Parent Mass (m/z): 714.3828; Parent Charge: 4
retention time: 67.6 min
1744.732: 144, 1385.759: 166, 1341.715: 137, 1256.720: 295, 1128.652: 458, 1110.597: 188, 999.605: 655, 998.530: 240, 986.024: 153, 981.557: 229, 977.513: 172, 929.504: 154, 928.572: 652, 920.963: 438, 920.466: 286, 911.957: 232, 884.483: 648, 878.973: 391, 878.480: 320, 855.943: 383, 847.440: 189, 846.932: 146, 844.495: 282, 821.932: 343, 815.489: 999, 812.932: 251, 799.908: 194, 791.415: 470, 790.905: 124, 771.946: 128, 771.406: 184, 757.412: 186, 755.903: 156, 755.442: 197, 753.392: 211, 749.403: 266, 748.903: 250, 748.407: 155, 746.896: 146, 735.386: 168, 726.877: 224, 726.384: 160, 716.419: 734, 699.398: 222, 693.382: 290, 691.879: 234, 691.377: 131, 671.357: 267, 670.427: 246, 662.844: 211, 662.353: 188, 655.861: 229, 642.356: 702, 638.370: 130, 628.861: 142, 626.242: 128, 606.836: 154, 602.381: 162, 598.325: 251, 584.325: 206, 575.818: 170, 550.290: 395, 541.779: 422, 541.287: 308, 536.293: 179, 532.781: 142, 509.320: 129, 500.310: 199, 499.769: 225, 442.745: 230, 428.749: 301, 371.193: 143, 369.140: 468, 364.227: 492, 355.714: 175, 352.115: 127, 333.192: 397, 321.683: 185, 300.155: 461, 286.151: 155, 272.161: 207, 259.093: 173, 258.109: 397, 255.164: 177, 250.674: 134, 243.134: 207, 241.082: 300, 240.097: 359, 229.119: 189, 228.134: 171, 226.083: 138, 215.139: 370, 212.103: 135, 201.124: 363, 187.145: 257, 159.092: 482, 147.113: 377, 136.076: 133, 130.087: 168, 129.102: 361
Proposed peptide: REKIDLENTLEQEQEALVNRLWK [firm]
Modified residues: none | Molecular formula: C124H204N36O41 | Calculated mass: 2853.4985 Da | Mass error: +1.3 ppm | Share of listed intensity explained: 66%
Interpreted peaks: 129.10 y1-H2O; 130.09 y1-NH3; 147.11 y1; 159.09 Imm-W; 187.15 internal-TL-CO; 201.12 internal-ID-CO; 215.14 internal-TL; 229.12 internal-ID; 240.10 internal-EQ-H2O; 243.13 internal-LE; 255.16 b4-H2O 2+; 258.11 internal-EQ; 286.15 b2; 321.68 b5 2+; 333.19 y2; 371.19 internal-LEQ; 442.75 b7 2+; 499.77 b8 2+; 500.31 y8 2+; 509.32 b4-H2O; 541.29 b9-H2O 2+; 541.78 b9-NH3 2+; 550.29 b9 2+; 598.33 b10-NH3 2+; 602.38 y4; 606.84 b10 2+; 628.86 y10 2+; 642.36 b5; 662.35 b11-H2O 2+; 662.84 b11-NH3 2+; 671.36 b11 2+; 693.38 y11 2+; 699.40 y5-NH3; 716.42 y5; 726.38 b12-H2O 2+; 726.88 b12-NH3 2+; 735.39 b12 2+; 748.41 y12-H2O 2+; 748.90 y12-NH3 2+; 749.40 y12-NH3 2+ isotope; 755.44 b6; 757.41 y12 2+; 790.91 b13-H2O 2+; 799.91 b13 2+; 812.93 y13-H2O 2+; 815.49 y6; 821.93 y13 2+; 878.48 y14 2+; 878.97 y14 2+ isotope; 884.48 b7; 928.57 y7; 977.51 y16-NH3 2+; 986.02 y16 2+; 998.53 b8; 999.61 y8; 1128.65 y9; 1256.72 y10; 1341.72 b11; 1385.76 y11

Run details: The sample was sourced from Homo sapiens. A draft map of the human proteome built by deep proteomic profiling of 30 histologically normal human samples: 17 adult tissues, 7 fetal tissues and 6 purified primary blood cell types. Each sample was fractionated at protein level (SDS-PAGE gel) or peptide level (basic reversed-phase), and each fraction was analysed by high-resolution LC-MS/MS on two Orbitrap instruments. Conditions of this sample: clinical group: histologically normal; time: fetal; material: ovary; extract: basic reversed-phase peptide fractionation; method: basic reversed-phase fractionation, LTQ Orbitrap Elite; fraction: 19. Peptides were produced with trypsin as the protease. Fragmentation used: HCD.